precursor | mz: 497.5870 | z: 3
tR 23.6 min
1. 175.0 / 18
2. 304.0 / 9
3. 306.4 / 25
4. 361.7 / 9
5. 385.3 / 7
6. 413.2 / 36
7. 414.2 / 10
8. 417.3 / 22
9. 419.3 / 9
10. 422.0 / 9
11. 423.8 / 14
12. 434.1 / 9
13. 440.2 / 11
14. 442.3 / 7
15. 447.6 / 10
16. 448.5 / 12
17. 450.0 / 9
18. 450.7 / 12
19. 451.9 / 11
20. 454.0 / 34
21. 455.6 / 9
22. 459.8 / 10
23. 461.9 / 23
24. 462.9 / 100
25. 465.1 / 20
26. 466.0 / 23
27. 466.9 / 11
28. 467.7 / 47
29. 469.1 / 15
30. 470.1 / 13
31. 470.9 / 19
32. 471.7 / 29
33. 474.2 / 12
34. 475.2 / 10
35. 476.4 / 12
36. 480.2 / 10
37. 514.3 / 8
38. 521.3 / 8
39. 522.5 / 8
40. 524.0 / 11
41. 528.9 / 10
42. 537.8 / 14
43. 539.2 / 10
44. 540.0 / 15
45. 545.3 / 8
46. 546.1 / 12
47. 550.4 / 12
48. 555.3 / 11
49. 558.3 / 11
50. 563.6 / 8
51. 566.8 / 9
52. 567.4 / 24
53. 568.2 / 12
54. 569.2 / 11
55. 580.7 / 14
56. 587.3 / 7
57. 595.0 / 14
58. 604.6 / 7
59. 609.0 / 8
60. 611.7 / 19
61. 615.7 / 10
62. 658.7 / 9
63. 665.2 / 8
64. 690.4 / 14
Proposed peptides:
  RQQPGPSEH[Carbamidomethyl]IER (probable)
Chemical formula: C61H99N23O21 | Precursor mass error: +0.4 ppm | Bond coverage: 3 of 11 | Protein match: Vasodilator-stimulated phosphoprotein (VASP, P50552) | Observed mass: 1489.739 Da | Order not fixed by the main ion series: R1-Q3, P4-G5, P6-H9, I10-R12
Marked peaks: 417.3 (y3); 462.9 (y7^2); 540.0 (y9^2); 413.2 (b3); 567.4 (b5); 537.8 (b9^2); 454.0 (y7-H2O^2); 385.3 (a3)

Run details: Origin (species): Homo sapiens. Conditions of this sample: strain: 38HK (HPV38 E6/E7-transformed keratinocytes); material: nuclear protein extract; extract: tandem affinity purification (IgG then calmodulin). For digestion, trypsin was used. Mass spectrometer LTQ Orbitrap Elite, fragmentation CID. Expect fragment mass errors of up to 0.5 m/z.